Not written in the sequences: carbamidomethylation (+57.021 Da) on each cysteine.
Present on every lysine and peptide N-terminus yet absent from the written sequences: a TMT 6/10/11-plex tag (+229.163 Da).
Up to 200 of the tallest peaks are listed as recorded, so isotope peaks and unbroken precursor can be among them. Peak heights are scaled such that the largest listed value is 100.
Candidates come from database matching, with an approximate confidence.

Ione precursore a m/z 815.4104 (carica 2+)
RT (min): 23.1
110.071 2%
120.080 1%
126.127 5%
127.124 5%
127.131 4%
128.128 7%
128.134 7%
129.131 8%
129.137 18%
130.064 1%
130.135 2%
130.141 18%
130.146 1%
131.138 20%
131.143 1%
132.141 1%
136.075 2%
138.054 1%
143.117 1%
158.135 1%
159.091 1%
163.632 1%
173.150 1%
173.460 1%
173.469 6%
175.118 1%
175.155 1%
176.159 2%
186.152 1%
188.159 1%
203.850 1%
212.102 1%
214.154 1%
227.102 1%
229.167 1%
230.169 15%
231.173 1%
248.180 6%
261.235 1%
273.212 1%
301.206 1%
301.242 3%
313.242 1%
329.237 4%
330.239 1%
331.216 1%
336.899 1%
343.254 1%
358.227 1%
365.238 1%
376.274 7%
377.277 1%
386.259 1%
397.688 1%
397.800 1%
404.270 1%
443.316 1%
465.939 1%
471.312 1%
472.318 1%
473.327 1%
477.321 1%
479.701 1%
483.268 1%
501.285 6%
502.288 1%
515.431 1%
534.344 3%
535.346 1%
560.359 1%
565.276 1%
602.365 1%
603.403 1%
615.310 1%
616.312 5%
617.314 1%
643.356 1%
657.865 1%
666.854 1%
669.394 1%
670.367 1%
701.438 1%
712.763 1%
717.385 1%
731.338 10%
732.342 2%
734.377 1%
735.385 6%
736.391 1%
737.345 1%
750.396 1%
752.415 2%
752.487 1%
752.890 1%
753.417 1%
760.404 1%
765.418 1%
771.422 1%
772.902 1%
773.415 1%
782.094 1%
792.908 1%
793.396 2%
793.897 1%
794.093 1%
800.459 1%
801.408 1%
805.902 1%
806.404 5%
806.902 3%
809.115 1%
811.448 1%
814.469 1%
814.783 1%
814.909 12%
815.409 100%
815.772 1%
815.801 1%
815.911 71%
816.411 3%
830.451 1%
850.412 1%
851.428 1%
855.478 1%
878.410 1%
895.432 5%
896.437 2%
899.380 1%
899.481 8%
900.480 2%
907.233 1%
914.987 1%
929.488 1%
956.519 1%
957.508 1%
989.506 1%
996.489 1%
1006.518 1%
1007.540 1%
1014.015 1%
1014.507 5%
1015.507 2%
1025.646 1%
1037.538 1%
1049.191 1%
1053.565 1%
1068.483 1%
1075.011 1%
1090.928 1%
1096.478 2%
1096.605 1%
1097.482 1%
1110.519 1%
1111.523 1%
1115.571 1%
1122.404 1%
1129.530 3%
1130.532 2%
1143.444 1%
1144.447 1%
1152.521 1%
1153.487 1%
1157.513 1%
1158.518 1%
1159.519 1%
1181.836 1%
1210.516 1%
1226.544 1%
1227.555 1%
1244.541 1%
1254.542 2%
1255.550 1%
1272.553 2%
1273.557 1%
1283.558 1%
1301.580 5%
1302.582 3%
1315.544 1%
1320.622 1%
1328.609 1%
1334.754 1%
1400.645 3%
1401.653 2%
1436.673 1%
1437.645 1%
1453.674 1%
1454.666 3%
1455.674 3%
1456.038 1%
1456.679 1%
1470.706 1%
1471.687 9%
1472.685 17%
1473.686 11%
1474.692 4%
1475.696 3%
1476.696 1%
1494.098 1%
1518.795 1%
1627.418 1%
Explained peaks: Imm-F (120.08), reporter (126.13), reporter (127.12), reporter (127.13), reporter (128.13), reporter (128.13), reporter (129.13), reporter (129.14), reporter (130.14), reporter (130.14), reporter (130.15), reporter (131.14), reporter (131.14), reporter iso1 (132.14), Imm-W (159.09), whole tag (230.17), whole tag iso1 (231.17), a(1)+ (301.24), b(1)+ (329.24), b(1)+ iso1 (330.24), y(1)+ (376.27), y(1)+ iso1 (377.28), b(2)+ (386.26), y(2)+ (477.32), b(3)+ (501.29), b(3)+ iso1 (502.29), y(3)+ (534.34), y(3)+ iso1 (535.35), b(4)+ (616.31), b(4)+ iso1 (617.31), b(5)+ (731.34), b(5)+ iso1 (732.34), y(4)-NH3+ (735.39), y(4)-NH3+ iso1 (736.39), y(4)+ (752.42), y(4)+ iso1 (753.42), prec-H2O++ (806.40), prec-H2O++ iso1 (806.90), prec++ (815.41), prec++ iso1 (815.91), prec++ iso2 (816.41), a(6)+ (850.41), b(6)+ (878.41), y(5)+ (899.48), y(5)+ iso1 (900.48), y(6)-H2O+ (996.49), y(6)+ (1014.51), y(6)+ iso1 (1015.51), a(7)+ (1068.48), b(7)+ (1096.48), b(7)+ iso1 (1097.48), y(7)-H2O+ (1111.52), y(7)+ (1129.53), y(7)+ iso1 (1130.53), b(8)+ (1153.49), y(8)-H2O+ (1226.54), y(8)-H2O+ iso1 (1227.56), b(9)+ (1254.54), b(9)+ iso1 (1255.55), y(9)+ (1301.58), y(9)+ iso1 (1302.58)
Suggested sequence: VGDDDFW(+31.99)GTK
Match confidence: 90%
Modified residues: dioxidation on W7
Precursor mass error: -1.6 ppm
Intensity explained: 70%
Bonds covered: 9 of 9
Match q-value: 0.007
Residues the ladder does not order: none

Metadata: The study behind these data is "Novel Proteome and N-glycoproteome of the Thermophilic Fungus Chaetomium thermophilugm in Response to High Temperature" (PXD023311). Taxonomy: Thermochaetoides thermophila. Recorded for this sample: strain: CGMCC 3.17990; material: mycelium; medium: CCM medium; time: 3 days growth; temperature: 30, 50 and 55 °C mixed in one TMT set; fraction: 10. The protease here was trypsin. Peptides were fragmented with HCD and the spectra were recorded on Q Exactive Plus.